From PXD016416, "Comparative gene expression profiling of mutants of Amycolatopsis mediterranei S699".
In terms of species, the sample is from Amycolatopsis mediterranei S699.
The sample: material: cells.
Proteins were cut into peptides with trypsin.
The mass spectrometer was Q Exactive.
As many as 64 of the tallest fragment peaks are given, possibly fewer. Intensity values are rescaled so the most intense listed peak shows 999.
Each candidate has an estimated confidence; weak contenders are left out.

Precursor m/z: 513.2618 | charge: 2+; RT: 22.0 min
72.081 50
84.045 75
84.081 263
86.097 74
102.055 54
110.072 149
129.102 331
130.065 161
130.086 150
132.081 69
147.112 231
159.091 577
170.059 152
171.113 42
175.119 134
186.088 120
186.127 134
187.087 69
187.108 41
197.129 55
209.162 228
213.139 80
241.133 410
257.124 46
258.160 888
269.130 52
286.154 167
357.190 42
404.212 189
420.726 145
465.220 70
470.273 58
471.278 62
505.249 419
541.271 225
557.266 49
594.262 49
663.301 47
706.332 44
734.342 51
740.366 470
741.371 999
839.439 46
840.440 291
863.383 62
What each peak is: [(147.112, "y1 +K"), (404.212, "y4 +GAE"), (541.271, "y5 +H"), (740.366, "y7 +AQ"), (839.439, "y8 +V"), (286.154, "b2 +WV"), (357.190, "b3 +A"), (129.102, "y1-H2O"), (130.086, "y1-NH3"), (258.160, "a2"), (72.081, "Imm-V"), (84.045, "Imm-E-H2O"), (84.081, "Imm-K-NH3"), (102.055, "Imm-E"), (110.072, "Imm-H"), (159.091, "Imm-W")]
Shortlist: {"WVAQHGAEK": 0.99}
PTMs: none
Elemental formula: C46H68N14O13
Mass error: +0.0 ppm
Share of listed intensity explained: 48%
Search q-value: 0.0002
Source protein: Lipase (RAM_01600, A0A9R0NQM0)
Organism: Amycolatopsis mediterranei
Precursor neutral mass: 1024.509 Da